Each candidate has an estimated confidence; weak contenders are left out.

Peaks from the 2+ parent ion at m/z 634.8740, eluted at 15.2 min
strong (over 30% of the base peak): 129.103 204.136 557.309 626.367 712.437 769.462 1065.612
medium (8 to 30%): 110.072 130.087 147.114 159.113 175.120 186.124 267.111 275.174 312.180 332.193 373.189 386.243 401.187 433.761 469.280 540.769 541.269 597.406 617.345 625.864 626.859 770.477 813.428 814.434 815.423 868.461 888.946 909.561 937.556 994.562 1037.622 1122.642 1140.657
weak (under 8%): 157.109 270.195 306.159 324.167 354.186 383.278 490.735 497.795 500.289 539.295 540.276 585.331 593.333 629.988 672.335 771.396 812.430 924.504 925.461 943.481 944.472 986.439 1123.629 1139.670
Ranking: {"RIITIDGPAGAGK": "99%"}
Formula: C55H97N17O17
Precursor error: +6.8 ppm
Intensity explained: 65%
Backbone bonds with an ion: 10 of 12
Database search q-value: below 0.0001
Observed mass: 1267.733 Da
Stretches of unproven order: R1-I2, T4-I5
Fragment matches: [(147.11, "y1"), (204.14, "y2"), (275.17, "y3"), (332.19, "y4"), (500.29, "y6"), (557.31, "y7"), (672.34, "y8"), (270.20, "b2"), (383.28, "b3"), (597.41, "b5"), (712.44, "b6"), (769.46, "b7"), (433.76, "b8++"), (937.56, "b9"), (469.28, "b9++"), (994.56, "b10"), (497.80, "b10++"), (1065.61, "b11"), (1122.64, "b12"), (129.10, "y1-H2O"), (130.09, "y1-NH3"), (186.12, "y2-H2O"), (540.28, "y7-NH3"), (868.46, "y10-H2O"), (909.56, "a9"), (1037.62, "a11"), (625.86, "prec-H2O++"), (626.37, "prec-NH3++")]

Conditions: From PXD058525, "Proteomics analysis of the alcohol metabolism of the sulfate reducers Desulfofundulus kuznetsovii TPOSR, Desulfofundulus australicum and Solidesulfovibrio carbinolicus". Enzymatic digestion was performed using trypsin. The instrument was Orbitrap Exploris 480, and the fragmentation method was HCD.